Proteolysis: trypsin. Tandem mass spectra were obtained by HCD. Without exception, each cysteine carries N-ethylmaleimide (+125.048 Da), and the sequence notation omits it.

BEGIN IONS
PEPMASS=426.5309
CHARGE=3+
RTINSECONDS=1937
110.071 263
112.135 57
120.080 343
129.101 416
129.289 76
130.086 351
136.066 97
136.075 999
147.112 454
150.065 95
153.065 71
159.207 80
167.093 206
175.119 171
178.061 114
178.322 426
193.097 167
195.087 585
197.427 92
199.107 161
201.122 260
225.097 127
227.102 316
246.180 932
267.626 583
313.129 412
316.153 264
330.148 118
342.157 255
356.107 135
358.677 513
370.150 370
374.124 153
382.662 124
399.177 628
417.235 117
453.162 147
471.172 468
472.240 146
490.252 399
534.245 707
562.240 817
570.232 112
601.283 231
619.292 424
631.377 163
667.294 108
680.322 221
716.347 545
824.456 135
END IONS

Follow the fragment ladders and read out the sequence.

Precursor (3+) at m/z 426.5309: neutral mass 1276.571 Da.

y series, read from the C-terminus, beginning at water plus a proton (19.018):
y1 147.112: +128.094 = K
y2 246.180: +99.068 = V
y4 490.252: +244.072 = perhaps D + E, or M(+15.99) + P (order unknown)
y5 619.292: +129.040 = E
y6 716.347: +97.055 = P
From the end of the y ladder to the whole peptide (MH+): 561.23 = a gap, left open

b series from the N-terminal end, starting value H+ (1.007):
b2 195.087: +194.080 = perhaps G + H (order unknown)
b3 342.157: +147.070 = F
b4 399.177: +57.020 = G
b5 562.240: +163.063 = Y

From these steps alone: <gap 194.080>FGYPE<gap 244.072>VK.

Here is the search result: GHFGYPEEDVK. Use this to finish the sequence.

- GH: calculated 194.080, observed 194.080
- ED: calculated 244.070, observed 244.072
The whole peptide comes to 1276.572 Da, against 1276.571 measured.

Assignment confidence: confident
Peak assignments:
- y1, 147.11
- y2, 246.18
- y4, 490.25
- y5, 619.29
- y6, 716.35
- y6^2, 358.68
- b2, 195.09
- b3, 342.16
- b4, 399.18
- b5, 562.24
- b6^2, 330.15
- y1-18, 129.10
- y1-17, 130.09
- y4-18, 472.24
- y5-18, 601.28
- a2, 167.09
- a5, 534.25
- PE-28 internal, 199.11
- PE internal, 227.10
- PEED internal, 471.17
- H immonium, 110.07
- F immonium, 120.08
- Y immonium, 136.08